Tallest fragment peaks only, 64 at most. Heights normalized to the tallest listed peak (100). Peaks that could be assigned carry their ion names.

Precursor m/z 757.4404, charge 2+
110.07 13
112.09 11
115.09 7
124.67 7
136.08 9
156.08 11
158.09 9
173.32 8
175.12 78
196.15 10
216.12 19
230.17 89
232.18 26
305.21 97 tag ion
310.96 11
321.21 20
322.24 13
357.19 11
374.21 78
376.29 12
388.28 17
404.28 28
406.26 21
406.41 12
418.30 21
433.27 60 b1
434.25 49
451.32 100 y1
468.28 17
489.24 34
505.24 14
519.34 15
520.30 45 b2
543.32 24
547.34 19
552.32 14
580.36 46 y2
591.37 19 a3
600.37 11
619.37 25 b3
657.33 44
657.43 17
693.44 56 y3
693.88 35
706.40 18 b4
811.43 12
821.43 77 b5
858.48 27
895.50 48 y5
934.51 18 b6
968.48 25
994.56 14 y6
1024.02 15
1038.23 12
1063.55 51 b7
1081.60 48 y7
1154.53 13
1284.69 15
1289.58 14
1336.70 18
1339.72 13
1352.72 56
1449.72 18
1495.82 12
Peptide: (tmtpro)-QSVSN(deam)LEK(tmtpro)
Reliability: 99%
Modified residues: a TMTpro tag on the N-terminus, deamidation on N5 and a TMTpro tag on K8 | Elemental formula: C53[13C]14H114N12[15N]4O22 | Precursor error: +1.2 ppm | Intensity explained: 40% | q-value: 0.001 | Organism: Mus musculus | Neutral mass: 1512.866 Da | Stretches of unproven order: none

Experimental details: Sample species: Mus musculus. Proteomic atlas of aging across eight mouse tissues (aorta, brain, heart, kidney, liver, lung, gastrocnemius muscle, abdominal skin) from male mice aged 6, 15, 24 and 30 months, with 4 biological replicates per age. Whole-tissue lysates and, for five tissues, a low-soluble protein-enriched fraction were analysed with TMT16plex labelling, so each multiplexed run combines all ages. Digestion of the proteins employed trypsin. Spectrometer: Orbitrap Fusion Lumos.